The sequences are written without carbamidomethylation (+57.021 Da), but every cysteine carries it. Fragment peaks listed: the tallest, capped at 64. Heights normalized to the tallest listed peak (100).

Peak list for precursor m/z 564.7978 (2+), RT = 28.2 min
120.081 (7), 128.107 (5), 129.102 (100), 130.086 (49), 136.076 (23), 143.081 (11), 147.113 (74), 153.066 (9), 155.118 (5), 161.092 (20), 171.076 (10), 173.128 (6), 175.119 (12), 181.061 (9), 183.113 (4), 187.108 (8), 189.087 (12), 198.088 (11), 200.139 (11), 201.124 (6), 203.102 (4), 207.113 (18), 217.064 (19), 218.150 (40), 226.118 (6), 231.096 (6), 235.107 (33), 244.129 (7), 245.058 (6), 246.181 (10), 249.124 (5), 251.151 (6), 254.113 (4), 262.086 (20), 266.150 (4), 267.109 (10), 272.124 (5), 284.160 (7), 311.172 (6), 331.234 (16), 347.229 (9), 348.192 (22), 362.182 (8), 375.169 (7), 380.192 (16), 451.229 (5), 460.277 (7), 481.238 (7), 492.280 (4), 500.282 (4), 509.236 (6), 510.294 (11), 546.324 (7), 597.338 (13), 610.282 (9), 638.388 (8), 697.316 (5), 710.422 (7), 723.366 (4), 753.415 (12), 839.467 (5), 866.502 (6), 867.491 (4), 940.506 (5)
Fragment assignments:
y1 +K	147.11
y2 +A	218.15
y3 +I	331.23
y4 +E	460.28
y5 +H	597.34
y6 +L	710.42
y7 +E	839.47
y8 +T	940.51
b2 +TS	189.09
y1-H2O	129.10
y1-NH3	130.09
y2-H2O	200.14
y2-NH3	201.12
b2-H2O	171.08
b3-H2O	272.12
a2	161.09
int ELH-H2O	362.18
int ELH	380.19
int HEIA	451.23
int TELH	481.24
int ELHE	509.24
Likeliest peptide: TSTELHEIAK
Chance of being right: 0.99
Mods: none
Formula: C48H81N13O18
Bond coverage: 8 of 9
From protein: OmpA family protein (TDE_2148, Q73KR9)
Observed mass: 1127.581 Da
Stretches of unproven order: T1-S2

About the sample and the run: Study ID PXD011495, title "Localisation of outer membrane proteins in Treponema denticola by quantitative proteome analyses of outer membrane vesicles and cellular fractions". Species sampled: Treponema denticola ATCC 35405. Conditions of this sample: strain: ATCC 35405. Proteins were cut into peptides with trypsin. Run on Q Exactive.